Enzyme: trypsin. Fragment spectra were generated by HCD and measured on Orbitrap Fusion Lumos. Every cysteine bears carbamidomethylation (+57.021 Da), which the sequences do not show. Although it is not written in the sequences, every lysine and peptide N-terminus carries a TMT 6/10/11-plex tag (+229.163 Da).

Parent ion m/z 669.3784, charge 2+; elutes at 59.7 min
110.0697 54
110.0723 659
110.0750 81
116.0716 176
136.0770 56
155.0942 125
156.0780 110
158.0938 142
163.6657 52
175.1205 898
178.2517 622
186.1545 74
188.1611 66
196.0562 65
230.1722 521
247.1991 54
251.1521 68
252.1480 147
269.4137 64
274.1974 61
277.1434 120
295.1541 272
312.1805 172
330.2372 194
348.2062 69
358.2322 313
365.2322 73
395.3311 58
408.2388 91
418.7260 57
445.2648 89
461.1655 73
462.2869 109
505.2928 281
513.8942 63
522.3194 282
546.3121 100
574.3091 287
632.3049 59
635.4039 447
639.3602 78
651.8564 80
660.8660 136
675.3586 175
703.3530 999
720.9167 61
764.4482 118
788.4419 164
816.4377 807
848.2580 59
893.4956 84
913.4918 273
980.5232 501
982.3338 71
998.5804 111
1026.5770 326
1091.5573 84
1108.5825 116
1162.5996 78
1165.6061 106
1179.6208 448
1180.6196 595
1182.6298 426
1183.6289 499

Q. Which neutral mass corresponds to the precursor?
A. The neutral mass is 1336.742 Da, from (m/z − 1.00728) × 2.

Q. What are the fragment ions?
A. 175.1205 y(1) +R, 312.1805 y(2) +H, 522.3194 y(4) +PL, 635.4039 y(5) +L, 764.4482 y(6) +E, 893.4956 y(7) +E, 980.5232 y(8) +S, 358.2322 b(1) +Q, 445.2648 b(2) +S, 574.3091 b(3) +E, 703.3530 b(4) +E, 816.4377 b(5) +L, 913.4918 b(6) +P, 1026.5770 b(7) +L, 158.0938 y(1)-NH3, 295.1541 y(2)-NH3, 408.2388 y(3)-NH3, 505.2928 y(4)-NH3, 330.2372 a(1), 546.3121 a(3), 675.3586 a(4), 788.4419 a(5), 998.5804 a(7), 660.8660 precursor-NH3++, 251.1521 int LH, 348.2062 int PLH, 110.0723 immonium H, 230.1722 intact tag

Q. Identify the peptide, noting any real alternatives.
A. QSEELPLHR (0.99)